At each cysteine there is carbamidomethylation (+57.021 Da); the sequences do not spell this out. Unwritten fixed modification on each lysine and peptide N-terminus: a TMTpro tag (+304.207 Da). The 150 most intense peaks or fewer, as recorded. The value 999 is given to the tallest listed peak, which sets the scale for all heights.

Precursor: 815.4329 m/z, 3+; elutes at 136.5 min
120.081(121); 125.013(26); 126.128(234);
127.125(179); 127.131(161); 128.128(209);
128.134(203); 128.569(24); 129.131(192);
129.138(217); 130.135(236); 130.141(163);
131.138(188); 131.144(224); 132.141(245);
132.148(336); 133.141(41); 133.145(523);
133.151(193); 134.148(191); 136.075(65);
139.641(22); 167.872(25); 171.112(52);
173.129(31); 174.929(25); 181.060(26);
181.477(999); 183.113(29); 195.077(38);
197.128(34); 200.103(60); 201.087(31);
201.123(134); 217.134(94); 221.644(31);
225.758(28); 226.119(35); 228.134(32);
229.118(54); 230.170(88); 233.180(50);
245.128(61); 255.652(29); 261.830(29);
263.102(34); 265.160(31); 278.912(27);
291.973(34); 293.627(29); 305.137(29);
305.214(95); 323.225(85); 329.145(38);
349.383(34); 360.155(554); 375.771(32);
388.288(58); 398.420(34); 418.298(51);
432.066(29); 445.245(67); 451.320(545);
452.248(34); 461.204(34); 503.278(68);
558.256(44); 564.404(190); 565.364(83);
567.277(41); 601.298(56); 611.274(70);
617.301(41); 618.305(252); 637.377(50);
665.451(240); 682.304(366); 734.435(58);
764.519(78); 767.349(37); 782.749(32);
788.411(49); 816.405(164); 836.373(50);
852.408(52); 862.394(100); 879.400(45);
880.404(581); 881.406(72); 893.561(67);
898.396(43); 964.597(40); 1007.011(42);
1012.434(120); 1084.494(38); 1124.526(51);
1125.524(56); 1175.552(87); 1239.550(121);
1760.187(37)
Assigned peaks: 451.320 = y1; 564.404 = y2; 665.451 = y3; 764.519 = y4; 893.561 = y5; 964.597 = y6; 452.248 = b1; 567.277 = b2; 682.304 = b3; 880.404 = b5; 1124.526 = b7; 1239.550 = b8; 503.278 = b2-64; 618.305 = b3-64; 816.405 = b5-64; 862.394 = b5-18; 1175.552 = b8-64; 852.408 = a5; 329.145 = internal QAE; 360.155 = internal PFD; 461.204 = internal TPFD; 558.256 = internal PTPFD; 601.298 = internal PFDIQ; 120.081 = immonium F; 305.214 = cleaved tag; 126.128 = reporter ion; 127.125 = reporter ion; 127.131 = reporter ion; 128.128 = reporter ion; 128.134 = reporter ion; 129.131 = reporter ion; 129.138 = reporter ion; 130.135 = reporter ion; 130.141 = reporter ion; 131.138 = reporter ion; 131.144 = reporter ion; 132.141 = reporter ion; 132.148 = reporter ion; 133.141 = reporter ion; 133.145 = reporter ion; 133.151 = reporter ion; 134.148 = reporter ion; 881.406 = b5 iso1; 1125.524 = b7 iso1
Possible identities: {"M(ox)DDPTPFDIQAEVTLK": "99%"}
Modified residues: oxidation on M1
Elemental formula: C96[13C]14H176N20[15N]4O35S
Precursor error: -1.4 ppm
Explained intensity: 69%
Backbone bonds with an ion: 12 of 15
Protein match: Carbonyl reductase [NADPH] 3 (Cbr3, Q8K354)
Protein positions: 97-112
Taxon: Mus musculus
Residues the ladder does not order: P4-T5, P6-F7, I9-Q10

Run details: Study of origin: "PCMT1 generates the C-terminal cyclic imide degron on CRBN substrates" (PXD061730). The study's record names Homo sapiens and Mus musculus. Conditions of this sample: run type: fraction series; material: hippocampus; tmt channels: wild type and Crbn knockout mice (4 each); fraction: 4. The peptides result from digestion with trypsin. Peptides were fragmented with HCD and the spectra were recorded on Orbitrap Eclipse.